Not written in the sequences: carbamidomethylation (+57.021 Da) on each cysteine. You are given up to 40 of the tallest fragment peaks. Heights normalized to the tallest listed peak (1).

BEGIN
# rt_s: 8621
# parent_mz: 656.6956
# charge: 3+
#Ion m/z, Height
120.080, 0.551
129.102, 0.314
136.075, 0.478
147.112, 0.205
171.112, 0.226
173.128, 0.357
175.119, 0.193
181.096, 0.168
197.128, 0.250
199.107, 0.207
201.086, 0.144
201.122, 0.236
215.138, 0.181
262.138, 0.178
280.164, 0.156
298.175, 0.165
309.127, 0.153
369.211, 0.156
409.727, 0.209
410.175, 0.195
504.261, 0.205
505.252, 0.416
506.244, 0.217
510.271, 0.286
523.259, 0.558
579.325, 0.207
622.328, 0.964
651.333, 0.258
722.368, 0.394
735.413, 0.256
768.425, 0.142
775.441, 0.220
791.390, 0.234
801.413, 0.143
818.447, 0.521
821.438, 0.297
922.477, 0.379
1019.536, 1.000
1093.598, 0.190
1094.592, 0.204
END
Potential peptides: {"[Carbamyl]-HQTLVLTLPTVAFLEDK": "confident, 99%"}
Molecular formula: C90H146N22O27
Theoretical neutral mass: 1967.0728 Da
Precursor error: -4.0 ppm
Share of listed intensity explained: 80%
Precursor neutral mass: 1967.065 Da
Order not shown by the fragments: H1-Q2, T7-L8, L14-E15
Fragment assignments:
y(9): 1019.536
b(5): 622.328
b(4): 523.259
imm. F: 120.080
b(7)-H2O: 818.447
b(4)-H2O: 505.252
y(6): 722.368
y(8): 922.477
int(TV-CO): 173.128
y(1)-H2O: 129.102
y(7): 821.438
y(9)++: 510.271
y(5): 651.333
b(6): 735.413
int(TL-H2O): 197.128
int(TV): 201.122
int(VA): 171.112
b(7)-H2O++: 409.727
int(PT): 199.107
y(1): 147.112
y(4): 504.261
b(3): 410.175
int(TL): 215.138
y(2): 262.138
int(PT-H2O): 181.096
int(PTV): 298.175
int(PTV-H2O): 280.164
int(PTVA): 369.211
b(2): 309.127

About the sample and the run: The sample derives from Homo sapiens. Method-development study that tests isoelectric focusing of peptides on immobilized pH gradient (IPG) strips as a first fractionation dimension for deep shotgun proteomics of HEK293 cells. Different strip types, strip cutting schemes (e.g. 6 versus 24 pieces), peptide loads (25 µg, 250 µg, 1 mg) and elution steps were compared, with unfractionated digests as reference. The sample: run type: fraction series; strain: HEK293; material: cells; dose: 1 mg peptide; fraction: 02. Enzyme used for proteolysis: trypsin. Peptide fragmentation: HCD.